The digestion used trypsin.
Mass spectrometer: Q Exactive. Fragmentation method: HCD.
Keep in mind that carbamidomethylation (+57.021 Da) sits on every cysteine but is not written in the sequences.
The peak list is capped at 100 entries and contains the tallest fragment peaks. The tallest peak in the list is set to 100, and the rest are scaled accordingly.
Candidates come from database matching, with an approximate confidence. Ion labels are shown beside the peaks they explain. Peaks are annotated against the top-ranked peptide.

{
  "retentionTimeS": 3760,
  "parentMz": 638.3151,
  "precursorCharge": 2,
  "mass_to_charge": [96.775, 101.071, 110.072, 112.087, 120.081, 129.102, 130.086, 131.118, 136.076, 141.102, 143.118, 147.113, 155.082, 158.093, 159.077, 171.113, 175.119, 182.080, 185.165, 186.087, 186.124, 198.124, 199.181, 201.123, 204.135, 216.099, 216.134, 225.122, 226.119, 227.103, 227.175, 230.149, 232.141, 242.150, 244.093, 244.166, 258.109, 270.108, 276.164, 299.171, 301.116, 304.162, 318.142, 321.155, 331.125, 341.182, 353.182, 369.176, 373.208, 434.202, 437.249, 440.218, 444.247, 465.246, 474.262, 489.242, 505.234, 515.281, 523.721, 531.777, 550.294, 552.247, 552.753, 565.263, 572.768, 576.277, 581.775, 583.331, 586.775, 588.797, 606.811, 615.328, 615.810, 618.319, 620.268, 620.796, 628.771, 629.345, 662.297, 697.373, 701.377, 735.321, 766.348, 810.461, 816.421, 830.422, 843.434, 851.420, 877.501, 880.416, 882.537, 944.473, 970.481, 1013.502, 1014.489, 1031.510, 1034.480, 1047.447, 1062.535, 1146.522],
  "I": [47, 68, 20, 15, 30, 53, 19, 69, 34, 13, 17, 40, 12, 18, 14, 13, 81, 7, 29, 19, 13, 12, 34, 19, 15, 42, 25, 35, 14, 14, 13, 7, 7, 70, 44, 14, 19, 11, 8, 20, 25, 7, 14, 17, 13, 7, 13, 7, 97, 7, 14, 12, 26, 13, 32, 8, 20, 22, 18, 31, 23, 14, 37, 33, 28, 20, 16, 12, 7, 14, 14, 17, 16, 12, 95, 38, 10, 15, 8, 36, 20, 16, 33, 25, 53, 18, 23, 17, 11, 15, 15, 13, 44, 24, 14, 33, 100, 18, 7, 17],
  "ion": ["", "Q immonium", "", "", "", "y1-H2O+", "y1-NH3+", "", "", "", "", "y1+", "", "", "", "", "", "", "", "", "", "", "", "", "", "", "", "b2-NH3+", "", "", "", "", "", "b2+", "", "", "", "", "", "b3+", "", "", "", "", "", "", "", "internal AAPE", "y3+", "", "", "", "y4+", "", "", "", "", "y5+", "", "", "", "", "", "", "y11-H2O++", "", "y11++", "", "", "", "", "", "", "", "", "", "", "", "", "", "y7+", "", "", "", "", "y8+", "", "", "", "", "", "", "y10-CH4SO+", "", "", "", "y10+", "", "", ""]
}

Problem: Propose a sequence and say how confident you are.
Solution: LQGM(ox)ESVAAPEK
Estimated probability: 0.99
Likely interfering peptide: ANDCPTIGDSAR (2+), giving y1+ 175.12, b2+ 186.09, b3+ 301.12, y5+ 505.23, y6+ 618.32, y8+ 816.42